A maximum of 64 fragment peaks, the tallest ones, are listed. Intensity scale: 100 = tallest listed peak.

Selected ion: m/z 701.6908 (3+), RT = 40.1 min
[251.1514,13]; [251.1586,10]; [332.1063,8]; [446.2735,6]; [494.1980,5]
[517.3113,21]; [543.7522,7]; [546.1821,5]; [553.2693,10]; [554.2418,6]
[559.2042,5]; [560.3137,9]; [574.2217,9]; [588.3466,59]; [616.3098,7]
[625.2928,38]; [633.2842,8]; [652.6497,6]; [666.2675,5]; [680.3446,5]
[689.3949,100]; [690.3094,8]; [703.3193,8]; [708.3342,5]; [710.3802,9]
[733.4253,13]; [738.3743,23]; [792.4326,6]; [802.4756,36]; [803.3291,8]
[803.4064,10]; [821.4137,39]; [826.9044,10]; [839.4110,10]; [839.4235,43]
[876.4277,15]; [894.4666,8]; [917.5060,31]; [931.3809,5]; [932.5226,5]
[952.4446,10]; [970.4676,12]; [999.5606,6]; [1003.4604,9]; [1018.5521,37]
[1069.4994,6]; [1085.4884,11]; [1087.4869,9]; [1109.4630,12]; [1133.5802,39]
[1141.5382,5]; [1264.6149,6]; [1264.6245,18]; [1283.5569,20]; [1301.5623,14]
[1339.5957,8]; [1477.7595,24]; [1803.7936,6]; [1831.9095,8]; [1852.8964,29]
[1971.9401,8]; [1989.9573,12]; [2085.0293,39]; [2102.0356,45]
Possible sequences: {"LHTTGDLTMDTDLTAANGKK": 0.99}
Mods: none
Elemental formula: C87H147N25O33S
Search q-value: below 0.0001
Measured neutral mass: 2102.051 Da
Stretches of unproven order: T4-D6, N17-K20
Peaks accounted for: 251.1514 b2+ | 332.1063 int DTD | 446.2735 y4+ | 517.3113 y5+ | 588.3466 y6+ | 625.2928 b6+ | 689.3949 y7+ | 710.3802 a7+ | 738.3743 b7+ | 802.4756 y8+ | 821.4137 b8-H2O+ | 839.4235 b8+ | 876.4277 y17++ | 917.5060 y9+ | 952.4446 b9-H2O+ | 970.4676 b9+ | 1018.5521 y10+ | 1085.4884 b10+ | 1133.5802 y11+ | 1264.6245 y12+ | 1283.5569 b12-H2O+ | 1301.5623 b12+ | 1852.8964 y18+ | 1971.9401 y19-H2O+ | 1989.9573 y19+

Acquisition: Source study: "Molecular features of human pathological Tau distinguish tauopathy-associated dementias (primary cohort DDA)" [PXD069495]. Sample organism: Homo sapiens. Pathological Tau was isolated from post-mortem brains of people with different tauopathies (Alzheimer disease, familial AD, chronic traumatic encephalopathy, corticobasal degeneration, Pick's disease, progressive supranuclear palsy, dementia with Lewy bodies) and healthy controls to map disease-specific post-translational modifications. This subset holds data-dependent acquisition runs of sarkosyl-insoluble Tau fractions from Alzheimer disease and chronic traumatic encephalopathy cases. Sample conditions: material: cerebral cortex; clinical group: chronic traumatic encephalopathy; extract: sarkosyl-insoluble fraction. The digest was prepared with trypsin. Mass spectrometer: timsTOF Pro.